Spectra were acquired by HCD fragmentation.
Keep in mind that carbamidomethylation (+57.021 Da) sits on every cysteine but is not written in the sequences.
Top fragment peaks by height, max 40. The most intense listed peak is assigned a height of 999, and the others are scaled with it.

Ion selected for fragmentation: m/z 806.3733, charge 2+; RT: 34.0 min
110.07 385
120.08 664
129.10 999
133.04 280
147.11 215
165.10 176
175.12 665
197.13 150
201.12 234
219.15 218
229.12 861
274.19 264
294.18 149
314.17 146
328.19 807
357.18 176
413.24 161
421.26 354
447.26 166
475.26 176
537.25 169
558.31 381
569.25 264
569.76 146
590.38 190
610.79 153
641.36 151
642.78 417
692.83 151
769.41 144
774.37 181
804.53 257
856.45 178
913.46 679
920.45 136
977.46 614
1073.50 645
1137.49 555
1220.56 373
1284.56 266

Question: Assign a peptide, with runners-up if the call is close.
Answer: LDVFCGSQM[+15.9949]HFVR (99%)

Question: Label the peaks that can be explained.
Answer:
y1+: 175.12
y2+: 274.19
y3+: 421.26
y4+: 558.31
y8+: 977.46
y9+: 1137.49
y9++: 569.25
y10+: 1284.56
y10++: 642.78
b2+: 229.12
b3+: 328.19
b4+: 475.26
y6-CH4SO+: 769.41
y7-CH4SO+: 856.45
y8-CH4SO+: 913.46
y9-CH4SO+: 1073.50
y9-CH4SO++: 537.25
y10-CH4SO+: 1220.56
y10-CH4SO++: 610.79
a2+: 201.12
a4+: 447.26
p-CH4SO++: 774.37
Imm-H: 110.07
Imm-F: 120.08
Imm-C(cam): 133.04

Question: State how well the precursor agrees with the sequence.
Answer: Using the theoretical m/z of 806.3740, one obtains an error of -0.8 ppm.

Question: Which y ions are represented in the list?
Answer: y1, y2, y3, y4, y8, y9 and y10.

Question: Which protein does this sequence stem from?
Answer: Glucose-6-phosphate 1-dehydrogenase (G6PD, P11413), residues 442 to 454.

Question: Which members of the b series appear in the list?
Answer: b2, b3 and b4.